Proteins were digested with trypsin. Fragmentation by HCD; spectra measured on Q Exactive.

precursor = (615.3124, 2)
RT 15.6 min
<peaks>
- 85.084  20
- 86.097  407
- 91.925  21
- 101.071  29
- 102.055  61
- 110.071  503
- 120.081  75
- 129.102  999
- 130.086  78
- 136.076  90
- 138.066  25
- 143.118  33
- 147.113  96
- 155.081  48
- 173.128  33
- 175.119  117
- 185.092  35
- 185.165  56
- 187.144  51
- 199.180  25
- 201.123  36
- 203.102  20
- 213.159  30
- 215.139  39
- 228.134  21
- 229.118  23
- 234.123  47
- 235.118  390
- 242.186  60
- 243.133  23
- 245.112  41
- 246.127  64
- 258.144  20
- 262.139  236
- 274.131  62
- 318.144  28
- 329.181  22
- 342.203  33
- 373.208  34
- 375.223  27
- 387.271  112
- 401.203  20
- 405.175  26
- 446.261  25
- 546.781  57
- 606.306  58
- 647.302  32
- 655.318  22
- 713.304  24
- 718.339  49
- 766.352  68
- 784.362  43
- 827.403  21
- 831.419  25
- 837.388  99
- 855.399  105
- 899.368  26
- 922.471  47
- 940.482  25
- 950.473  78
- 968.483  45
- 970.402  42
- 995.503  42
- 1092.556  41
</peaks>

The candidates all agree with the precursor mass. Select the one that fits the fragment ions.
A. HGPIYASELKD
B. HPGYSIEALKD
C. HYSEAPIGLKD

HPGYSIEALKD (B). b and y ion matches: 6 for A, 11 for B and 6 for C.

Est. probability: 0.99
Peaks accounted for:
m/z 86.097: L/I immonium
m/z 102.055: E immonium
m/z 110.071: H immonium
m/z 136.076: Y immonium
m/z 155.081: int(PG)
m/z 173.128: int(SI-CO)
m/z 201.123: int(SI)
m/z 215.139: int(IE-CO)
m/z 235.118: b2
m/z 242.186: int(LK)
m/z 243.133: int(IE)
m/z 245.112: y2-NH3
m/z 262.139: y2
m/z 274.131: b3-H2O
m/z 318.144: int(PGY)
m/z 375.223: y3
m/z 401.203: int(SIEA)
m/z 405.175: int(PGYS)
m/z 446.261: y4
m/z 546.781: y10 2+
m/z 606.306: precursor-H2O 2+
m/z 647.302: int(PGYSIE)
m/z 655.318: b6
m/z 766.352: b7-H2O
m/z 784.362: b7
m/z 827.403: a8
m/z 837.388: b8-H2O
m/z 855.399: b8
m/z 940.482: a9
m/z 950.473: b9-H2O
m/z 968.483: b9
m/z 995.503: y9
m/z 1092.556: y10